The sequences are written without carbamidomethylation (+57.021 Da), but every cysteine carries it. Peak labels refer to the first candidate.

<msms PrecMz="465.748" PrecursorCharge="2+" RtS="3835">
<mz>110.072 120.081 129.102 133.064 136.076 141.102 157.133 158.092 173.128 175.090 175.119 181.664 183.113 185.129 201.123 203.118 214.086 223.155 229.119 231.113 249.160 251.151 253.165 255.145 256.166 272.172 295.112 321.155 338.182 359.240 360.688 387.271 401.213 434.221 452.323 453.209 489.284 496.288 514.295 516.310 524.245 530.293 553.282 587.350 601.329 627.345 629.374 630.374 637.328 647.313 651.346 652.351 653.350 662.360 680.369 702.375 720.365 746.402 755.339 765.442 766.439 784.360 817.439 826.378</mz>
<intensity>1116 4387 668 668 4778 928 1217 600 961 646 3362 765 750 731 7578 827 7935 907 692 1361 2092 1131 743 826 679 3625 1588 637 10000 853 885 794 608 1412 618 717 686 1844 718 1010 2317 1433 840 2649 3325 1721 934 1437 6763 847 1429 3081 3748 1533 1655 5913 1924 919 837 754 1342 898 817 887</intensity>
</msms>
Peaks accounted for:
- 175.119: y1 +R
- 387.271: y3 +VL
- 516.310: y4 +E
- 587.350: y5 +A
- 702.375: y6 +D
- 229.119: b2 +DL
- 158.092: y1-NH3
- 201.123: a2
Leading candidate: DLDAEVLR (0.99)
Modifications: none
Chemical formula: C39H67N11O15
Monoisotopic mass: 929.4818 Da
Cleavages seen: 5 of 7
Order not fixed by the main ion series: D1-L2, V6-L7
Probable co-eluting peptide: FM(ox)LADYR (2+, m/z 466.22): b2 295.112, y2 338.182, y3 453.209, y4 524.245, y5 637.328, y6 784.360

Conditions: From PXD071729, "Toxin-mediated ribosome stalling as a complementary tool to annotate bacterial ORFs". Species sampled: Mycobacterium tuberculosis H37Rv. Protease for the digest: trypsin. Note that the instrument was Orbitrap Eclipse.